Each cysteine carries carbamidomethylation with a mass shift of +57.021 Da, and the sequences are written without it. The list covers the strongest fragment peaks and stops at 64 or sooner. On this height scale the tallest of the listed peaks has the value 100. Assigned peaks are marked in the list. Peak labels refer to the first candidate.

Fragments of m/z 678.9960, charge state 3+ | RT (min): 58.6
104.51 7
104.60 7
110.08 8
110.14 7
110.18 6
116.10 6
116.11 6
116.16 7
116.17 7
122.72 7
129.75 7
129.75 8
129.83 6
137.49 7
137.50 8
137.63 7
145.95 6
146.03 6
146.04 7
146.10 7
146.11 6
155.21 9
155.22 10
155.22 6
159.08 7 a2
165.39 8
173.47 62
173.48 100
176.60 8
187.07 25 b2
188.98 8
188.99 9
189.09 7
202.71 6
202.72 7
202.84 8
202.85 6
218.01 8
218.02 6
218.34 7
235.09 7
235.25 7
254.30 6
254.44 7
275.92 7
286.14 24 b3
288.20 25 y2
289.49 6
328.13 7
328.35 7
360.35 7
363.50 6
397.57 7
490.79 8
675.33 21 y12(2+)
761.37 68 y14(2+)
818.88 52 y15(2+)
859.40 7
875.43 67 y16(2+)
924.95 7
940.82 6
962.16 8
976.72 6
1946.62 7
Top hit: DAVLDTAGAPYDRDASELR (fairly high)
Mods: none
Elemental formula: C85H135N25O33
Monoisotopic mass: 2033.9654 Da
Precursor mass error: +0.4 ppm
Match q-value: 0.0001
Organism: Nitratidesulfovibrio vulgaris
Observed mass: 2033.966 Da
Order not fixed by the main ion series: D1-A2, T6-A7, G8-E17, L18-R19

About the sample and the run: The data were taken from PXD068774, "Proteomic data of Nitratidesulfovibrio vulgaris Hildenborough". This sample is of Nitratidesulfovibrio vulgaris str. Hildenborough origin. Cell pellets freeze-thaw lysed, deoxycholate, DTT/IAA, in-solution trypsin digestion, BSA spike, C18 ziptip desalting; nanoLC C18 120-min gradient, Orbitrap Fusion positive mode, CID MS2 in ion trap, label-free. Cleavage enzyme: trypsin. Acquisition: HCD on Orbitrap Fusion.